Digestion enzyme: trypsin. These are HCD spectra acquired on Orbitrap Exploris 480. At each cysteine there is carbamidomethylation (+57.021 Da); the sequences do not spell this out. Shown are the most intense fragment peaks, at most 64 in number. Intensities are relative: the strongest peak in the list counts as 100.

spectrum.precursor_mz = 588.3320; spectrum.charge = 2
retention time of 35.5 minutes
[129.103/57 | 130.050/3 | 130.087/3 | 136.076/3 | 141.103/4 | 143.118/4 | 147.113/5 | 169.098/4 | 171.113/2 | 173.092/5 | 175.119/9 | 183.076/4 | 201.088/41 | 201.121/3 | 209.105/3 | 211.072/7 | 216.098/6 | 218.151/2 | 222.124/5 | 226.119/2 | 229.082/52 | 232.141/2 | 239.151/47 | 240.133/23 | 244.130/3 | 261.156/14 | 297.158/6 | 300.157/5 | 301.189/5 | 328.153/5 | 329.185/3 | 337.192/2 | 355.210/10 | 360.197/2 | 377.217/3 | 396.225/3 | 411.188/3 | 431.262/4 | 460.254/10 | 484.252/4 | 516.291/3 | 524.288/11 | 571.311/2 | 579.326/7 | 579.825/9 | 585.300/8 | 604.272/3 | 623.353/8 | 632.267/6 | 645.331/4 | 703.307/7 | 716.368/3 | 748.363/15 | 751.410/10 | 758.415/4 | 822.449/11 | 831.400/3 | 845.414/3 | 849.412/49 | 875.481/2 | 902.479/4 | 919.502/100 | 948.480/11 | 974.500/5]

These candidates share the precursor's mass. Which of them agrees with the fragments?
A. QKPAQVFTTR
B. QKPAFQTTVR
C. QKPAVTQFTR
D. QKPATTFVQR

Candidate A. The number of matched b and y ions is 8 for A, 6 for B, 6 for C and 5 for D.

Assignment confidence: 0.99
Matched peaks: 919.50 = y8, 239.15 = b2-H2O, 240.13 = b2-NH3, 822.45 = y7, 524.29 = y4, 460.25 = y8++, 751.41 = y6, 175.12 = y1, 579.83 = precursor-H2O++ 13C, 623.35 = y5, 579.33 = precursor-H2O++, 297.16 = PAQ internal, 902.48 = y8-NH3, 396.23 = PAQV internal, 377.22 = y3, 337.19 = b3-NH3